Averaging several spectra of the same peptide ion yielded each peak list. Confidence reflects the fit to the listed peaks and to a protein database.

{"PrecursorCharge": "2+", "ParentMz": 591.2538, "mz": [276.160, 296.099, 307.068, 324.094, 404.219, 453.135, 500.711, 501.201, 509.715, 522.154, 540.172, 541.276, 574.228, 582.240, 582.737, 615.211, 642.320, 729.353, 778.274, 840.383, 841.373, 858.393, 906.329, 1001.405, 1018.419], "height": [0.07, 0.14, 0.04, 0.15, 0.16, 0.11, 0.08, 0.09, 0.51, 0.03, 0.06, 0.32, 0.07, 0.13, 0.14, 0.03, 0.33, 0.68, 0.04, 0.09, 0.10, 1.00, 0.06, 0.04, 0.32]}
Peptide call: YC[+57.0215]ESTHQTR
Chance of being right: 0.99
Not ruled out: none close
Elemental formula: C47H72N16O18S; Theoretical neutral mass: 1180.4931 Da
Marked peaks:
m/z 276.16: y2+
m/z 296.10: a2+
m/z 324.09: b2+
m/z 404.22: y3+
m/z 453.14: b3+
m/z 500.71: y8-H2O++
m/z 501.20: y8-NH3++
m/z 509.72: y8++
m/z 522.15: b4-H2O+
m/z 540.17: b4+
m/z 541.28: y4+
m/z 582.24: prec-H2O++
m/z 582.74: prec-NH3++
m/z 642.32: y5+
m/z 729.35: y6+
m/z 778.27: b6+
m/z 840.38: y7-H2O+
m/z 841.37: y7-NH3+
m/z 858.39: y7+
m/z 906.33: b7+
m/z 1001.41: y8-NH3+
m/z 1018.42: y8+

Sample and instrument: The sample originates from Zea mays. Fragmentation technique: CID.